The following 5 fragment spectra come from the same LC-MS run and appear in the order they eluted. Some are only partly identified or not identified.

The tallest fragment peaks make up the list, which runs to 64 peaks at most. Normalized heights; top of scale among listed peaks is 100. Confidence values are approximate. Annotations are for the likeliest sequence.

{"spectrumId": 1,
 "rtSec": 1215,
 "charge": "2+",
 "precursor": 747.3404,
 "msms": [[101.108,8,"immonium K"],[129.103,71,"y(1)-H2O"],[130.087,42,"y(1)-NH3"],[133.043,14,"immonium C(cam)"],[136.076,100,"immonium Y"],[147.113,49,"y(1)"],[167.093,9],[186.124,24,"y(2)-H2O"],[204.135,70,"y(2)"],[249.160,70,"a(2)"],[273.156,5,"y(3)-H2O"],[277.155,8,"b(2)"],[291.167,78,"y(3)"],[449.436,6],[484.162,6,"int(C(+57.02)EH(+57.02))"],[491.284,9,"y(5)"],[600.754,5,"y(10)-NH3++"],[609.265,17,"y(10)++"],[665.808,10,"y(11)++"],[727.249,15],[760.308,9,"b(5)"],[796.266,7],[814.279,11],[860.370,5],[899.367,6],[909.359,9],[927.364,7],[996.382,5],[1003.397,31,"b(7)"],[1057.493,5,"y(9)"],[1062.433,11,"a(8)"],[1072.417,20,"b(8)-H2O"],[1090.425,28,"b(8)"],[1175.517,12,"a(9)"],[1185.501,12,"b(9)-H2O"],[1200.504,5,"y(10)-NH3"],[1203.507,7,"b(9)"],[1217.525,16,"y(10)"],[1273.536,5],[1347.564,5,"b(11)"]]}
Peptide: YIC(+57.02)EH(+57.02)QDSISGK - 55% / YIC(+57.02)E(+57.02)HQDSISGK - 15%
Same sequence; the site is what is uncertain.

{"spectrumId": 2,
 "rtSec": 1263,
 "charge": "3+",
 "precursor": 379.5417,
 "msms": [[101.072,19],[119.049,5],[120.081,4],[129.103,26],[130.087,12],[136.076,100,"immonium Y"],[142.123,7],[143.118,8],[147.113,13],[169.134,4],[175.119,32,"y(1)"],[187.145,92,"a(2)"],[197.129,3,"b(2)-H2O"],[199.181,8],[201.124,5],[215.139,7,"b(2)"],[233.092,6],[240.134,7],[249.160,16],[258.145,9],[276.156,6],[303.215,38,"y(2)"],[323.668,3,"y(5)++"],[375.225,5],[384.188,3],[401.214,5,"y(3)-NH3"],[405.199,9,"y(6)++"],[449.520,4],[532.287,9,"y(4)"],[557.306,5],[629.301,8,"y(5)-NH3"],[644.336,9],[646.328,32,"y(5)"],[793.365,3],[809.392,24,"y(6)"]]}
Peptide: TLIYNNN(+0.98)KR - 95%
Error: +4.1 ppm | Species: Equus caballus

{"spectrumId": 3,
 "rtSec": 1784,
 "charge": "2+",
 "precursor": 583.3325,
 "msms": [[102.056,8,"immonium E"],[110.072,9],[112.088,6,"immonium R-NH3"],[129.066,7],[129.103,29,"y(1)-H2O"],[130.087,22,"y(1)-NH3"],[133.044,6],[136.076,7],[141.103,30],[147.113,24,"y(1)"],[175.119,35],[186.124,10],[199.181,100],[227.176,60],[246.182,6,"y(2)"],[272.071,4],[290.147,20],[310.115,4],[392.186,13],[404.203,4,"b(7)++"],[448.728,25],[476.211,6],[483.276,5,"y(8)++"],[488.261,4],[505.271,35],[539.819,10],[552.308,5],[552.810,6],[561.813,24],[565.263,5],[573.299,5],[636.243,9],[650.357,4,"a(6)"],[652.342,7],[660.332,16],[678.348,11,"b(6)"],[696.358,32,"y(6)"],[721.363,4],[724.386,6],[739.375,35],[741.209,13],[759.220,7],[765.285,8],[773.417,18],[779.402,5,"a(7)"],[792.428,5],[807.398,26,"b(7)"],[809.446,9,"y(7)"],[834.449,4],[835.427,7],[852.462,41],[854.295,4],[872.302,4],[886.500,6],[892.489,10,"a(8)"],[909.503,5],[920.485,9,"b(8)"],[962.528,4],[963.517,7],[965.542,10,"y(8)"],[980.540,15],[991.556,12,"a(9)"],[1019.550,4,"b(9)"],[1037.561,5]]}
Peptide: ISRLDAELVK with a sodium ion in place of a proton (+21.982 Da); the site is not settled - 90%

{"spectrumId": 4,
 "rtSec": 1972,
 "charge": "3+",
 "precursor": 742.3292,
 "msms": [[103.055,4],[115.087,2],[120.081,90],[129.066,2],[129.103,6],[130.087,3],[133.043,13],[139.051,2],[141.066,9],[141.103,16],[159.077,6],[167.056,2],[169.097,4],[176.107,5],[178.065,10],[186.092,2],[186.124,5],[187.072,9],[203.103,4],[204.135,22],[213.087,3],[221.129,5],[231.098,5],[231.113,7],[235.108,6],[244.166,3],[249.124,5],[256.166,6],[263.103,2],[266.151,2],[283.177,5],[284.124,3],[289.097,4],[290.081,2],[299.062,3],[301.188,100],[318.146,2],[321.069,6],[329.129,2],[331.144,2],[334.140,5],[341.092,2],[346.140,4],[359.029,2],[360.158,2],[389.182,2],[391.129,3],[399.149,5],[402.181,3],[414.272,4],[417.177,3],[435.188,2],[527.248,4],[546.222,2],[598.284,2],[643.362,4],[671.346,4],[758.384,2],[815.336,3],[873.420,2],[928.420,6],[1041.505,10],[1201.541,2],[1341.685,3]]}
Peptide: unidentified

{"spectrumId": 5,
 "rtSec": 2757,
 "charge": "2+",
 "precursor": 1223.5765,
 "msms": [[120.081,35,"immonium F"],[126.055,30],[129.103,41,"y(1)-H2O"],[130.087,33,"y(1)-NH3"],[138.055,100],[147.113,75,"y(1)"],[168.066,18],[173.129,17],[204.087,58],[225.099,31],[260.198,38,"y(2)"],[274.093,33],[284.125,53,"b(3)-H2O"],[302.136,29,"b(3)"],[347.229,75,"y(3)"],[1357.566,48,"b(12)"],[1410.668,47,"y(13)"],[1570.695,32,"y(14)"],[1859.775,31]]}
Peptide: EATFNSLLC(+57.02)PSDAEVSDQLSLK + a sodium ion in place of a proton (+21.982 Da) (site open) - 40%

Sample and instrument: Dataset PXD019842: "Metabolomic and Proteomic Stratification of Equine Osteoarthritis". The sample comes from Equus caballus. Synovial fluid treated with hyaluronidase and filtered; native or ProteoMiner-depleted; trypsin (plus Lys-C for depleted) digestion; nanoLC Q Exactive, 60, 90 or 120 min gradients. Experimental condition: material: synovial fluid; extract: native (no depletion). The proteins underwent trypsin digestion. These spectra were measured on Q Exactive.